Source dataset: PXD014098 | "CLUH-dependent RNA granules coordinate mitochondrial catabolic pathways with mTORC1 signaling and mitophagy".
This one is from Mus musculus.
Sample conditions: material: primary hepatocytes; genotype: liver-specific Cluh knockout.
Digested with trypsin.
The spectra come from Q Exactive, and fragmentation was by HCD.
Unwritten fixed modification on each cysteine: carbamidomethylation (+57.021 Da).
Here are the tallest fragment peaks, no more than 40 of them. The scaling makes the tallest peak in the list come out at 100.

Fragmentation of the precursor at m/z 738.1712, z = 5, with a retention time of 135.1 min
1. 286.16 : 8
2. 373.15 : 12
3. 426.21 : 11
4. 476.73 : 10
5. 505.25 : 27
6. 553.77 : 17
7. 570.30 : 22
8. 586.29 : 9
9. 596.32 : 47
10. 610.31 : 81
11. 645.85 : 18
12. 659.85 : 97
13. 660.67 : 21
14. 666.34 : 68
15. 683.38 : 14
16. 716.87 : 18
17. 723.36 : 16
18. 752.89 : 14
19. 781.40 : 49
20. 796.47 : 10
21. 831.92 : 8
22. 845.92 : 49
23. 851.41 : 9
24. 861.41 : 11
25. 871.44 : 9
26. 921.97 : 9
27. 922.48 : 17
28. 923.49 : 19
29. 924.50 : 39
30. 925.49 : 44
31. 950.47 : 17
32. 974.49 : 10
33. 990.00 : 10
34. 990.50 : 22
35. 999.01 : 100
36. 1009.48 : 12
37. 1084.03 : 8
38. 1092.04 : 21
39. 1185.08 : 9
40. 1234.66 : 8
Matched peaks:
int(VW) 286.16
int(WGE) 373.15
b8 2+ 426.21
b9 2+ 476.73
b10 2+ 505.25
b11 2+ 553.77
y5 570.30
b6 586.29
b12 2+ 610.31
b13 2+ 659.85
y18 3+ 666.34
y6 683.38
b7 723.36
b14 2+ 752.89
b15 2+ 781.40
y7 796.47
b16 2+ 845.92
b8 851.41
y15 2+ 871.44
y16 2+ 921.97
y16 2+ 13C 922.48
y17 2+ 950.47
y18-H2O 2+ 990.00
y18-NH3 2+ 990.50
y18 2+ 999.01
b10 1009.48
y20 2+ 1092.04
y21 2+ 1185.08
y10 1234.66
Interpretation: SGARVDHQTGPIVWGEPGTNGQHAFYQLIHQGTK (0.99)
Modified residues: none; Chemical formula: C163H244N50O49; Intensity explained: 76%; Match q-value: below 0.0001; Protein: Glucose-6-phosphate isomerase (Gpi, P06745)